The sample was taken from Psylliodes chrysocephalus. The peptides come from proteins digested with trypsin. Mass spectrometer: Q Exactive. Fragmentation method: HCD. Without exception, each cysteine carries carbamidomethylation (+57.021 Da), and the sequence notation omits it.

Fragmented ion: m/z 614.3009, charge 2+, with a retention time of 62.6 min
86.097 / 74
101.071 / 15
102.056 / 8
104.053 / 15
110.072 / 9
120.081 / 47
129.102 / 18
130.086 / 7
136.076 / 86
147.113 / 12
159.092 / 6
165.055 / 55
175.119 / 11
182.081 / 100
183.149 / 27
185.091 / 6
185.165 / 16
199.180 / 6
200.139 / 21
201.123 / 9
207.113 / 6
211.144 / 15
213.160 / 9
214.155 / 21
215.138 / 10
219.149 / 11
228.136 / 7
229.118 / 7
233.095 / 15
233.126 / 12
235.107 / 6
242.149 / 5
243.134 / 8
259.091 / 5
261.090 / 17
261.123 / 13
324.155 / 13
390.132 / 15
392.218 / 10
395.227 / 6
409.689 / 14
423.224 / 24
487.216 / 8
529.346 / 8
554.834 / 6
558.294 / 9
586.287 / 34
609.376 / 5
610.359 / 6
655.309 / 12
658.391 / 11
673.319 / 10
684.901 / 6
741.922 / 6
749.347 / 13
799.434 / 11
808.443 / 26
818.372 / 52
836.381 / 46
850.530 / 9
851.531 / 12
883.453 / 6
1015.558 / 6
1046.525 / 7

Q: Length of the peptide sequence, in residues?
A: Residues: 10.

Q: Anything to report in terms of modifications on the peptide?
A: No modification to report.

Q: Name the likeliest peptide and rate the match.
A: YPPEVYSPIY (prob. 0.99)

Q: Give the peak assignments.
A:
182.081,y1
392.218,y3
261.123,b2
487.216,b4
586.287,b5
749.347,b6
836.381,b7
1046.525,b9
818.372,b7-H2O
233.126,a2
558.294,a5
183.149,int PI-CO
185.091,int SP
201.123,int EV-CO
211.144,int PI
229.118,int EV
324.155,int PPE
423.224,int PPEV
673.319,int PPEVYS
86.097,L/I immonium
102.056,E immonium
136.076,Y immonium

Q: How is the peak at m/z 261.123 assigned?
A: The annotation at m/z 261.123 is b2, which stands for the first 2 residues (YP), charge 1+.

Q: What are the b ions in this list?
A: b2, b4, b5, b6, b7 and b9.

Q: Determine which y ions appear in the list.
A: y1 and y3.